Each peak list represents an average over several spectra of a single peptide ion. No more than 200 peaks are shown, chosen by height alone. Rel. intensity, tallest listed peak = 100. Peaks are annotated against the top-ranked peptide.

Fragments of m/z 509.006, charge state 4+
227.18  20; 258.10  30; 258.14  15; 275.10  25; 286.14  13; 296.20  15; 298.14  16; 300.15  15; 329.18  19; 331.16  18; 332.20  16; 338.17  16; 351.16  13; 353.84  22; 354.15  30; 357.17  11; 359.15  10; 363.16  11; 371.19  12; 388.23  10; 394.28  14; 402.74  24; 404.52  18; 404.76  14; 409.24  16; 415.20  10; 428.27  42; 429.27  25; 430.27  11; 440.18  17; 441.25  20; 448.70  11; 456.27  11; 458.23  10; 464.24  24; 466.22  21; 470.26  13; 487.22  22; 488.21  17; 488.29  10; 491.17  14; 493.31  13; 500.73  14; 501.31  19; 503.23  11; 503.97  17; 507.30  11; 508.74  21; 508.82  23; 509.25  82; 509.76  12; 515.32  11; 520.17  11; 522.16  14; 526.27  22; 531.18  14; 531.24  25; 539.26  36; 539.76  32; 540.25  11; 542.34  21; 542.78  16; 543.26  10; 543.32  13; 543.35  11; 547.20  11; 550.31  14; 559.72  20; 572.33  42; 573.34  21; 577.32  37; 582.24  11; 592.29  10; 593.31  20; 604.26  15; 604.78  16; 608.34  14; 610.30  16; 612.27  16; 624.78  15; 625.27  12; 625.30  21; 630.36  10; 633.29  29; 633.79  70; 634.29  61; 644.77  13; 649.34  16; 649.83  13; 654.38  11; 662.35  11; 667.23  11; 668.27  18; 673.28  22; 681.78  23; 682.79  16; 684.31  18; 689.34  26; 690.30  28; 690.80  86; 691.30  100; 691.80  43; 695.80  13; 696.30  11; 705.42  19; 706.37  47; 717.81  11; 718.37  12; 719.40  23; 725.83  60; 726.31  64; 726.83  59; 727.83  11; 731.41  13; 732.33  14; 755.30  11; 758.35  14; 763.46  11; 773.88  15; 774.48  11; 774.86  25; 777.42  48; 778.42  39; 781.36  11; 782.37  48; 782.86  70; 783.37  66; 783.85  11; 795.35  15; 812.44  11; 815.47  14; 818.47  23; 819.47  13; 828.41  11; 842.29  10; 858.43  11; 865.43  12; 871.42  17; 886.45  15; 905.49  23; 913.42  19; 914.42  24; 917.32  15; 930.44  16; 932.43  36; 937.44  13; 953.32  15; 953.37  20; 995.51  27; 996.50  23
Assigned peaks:
mz,ion
428.27,y_3
706.37,y_5
930.44,y_7
539.26,y_8^2
604.78,y_9^2
633.29,y_10^2
690.30,y_11^2
725.83,y_12^2
782.37,y_13^2
286.14,b_3
357.17,b_4
470.26,b_5
654.38,b_7
526.27,y_4-17
689.34,y_5-17
913.42,y_7-17
624.78,y_10-17^2
681.78,y_11-17^2
773.88,y_13-17^2
865.43,y_15-18^2
258.14,a_3
329.18,a_4
258.10,internal-ADA
300.15,internal-DAI
371.19,internal-ADAI
429.27,y_3 isotope
430.27,y_3 2nd isotope
539.76,y_8^2 isotope
625.27,y_10-17^2 isotope
Best match: VADAILANGMFSHYDRPR (99%)
Mods: none | Bonds covered: 11 of 17

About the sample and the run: The biological material was derived from Zea mays. Method used for fragmentation: CID.